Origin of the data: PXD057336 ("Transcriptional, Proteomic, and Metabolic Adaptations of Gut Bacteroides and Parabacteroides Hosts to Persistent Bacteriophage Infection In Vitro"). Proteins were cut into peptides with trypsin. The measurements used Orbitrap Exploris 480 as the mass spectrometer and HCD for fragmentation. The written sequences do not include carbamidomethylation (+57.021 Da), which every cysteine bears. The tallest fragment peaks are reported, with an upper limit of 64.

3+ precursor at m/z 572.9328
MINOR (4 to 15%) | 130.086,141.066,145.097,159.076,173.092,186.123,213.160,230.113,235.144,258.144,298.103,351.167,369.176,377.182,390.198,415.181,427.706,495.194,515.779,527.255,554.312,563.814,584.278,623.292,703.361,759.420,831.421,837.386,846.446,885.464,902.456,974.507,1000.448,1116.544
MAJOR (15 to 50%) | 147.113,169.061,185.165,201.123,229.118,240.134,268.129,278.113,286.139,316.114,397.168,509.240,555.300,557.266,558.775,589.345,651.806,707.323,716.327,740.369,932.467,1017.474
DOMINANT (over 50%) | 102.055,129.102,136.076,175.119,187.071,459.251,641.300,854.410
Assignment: EGVEGEVYNVGGHNEK
Probability correct: 99%
PTMs: none
Calculated mass: 1715.7751 Da
Cleavages seen: 13 of 15
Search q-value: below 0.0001
Precursor neutral mass: 1715.777 Da
Residues the ladder does not order: E1-G2, N14-E15
Fragment annotation:
147.113  y1
390.198  y3
527.255  y4
584.278  y5
641.300  y6
740.369  y7
854.410  y8
427.706  y8^2
1017.474  y9
509.240  y9^2
1116.544  y10
558.775  y10^2
623.292  y11^2
651.806  y12^2
716.327  y13^2
187.071  b2
286.139  b3
415.181  b4
129.102  y1-H2O
130.086  y1-NH3
837.386  y8-NH3
1000.448  y9-NH3
707.323  y13-H2O^2
169.061  b2-H2O
268.129  b3-H2O
397.168  b4-H2O
102.055  a1
159.076  a2
258.144  a3
201.123  VE-CO internal
229.118  VE internal
278.113  YN internal
298.103  EGE-H2O internal
316.114  EGE internal
377.182  VYN internal
136.076  Imm-Y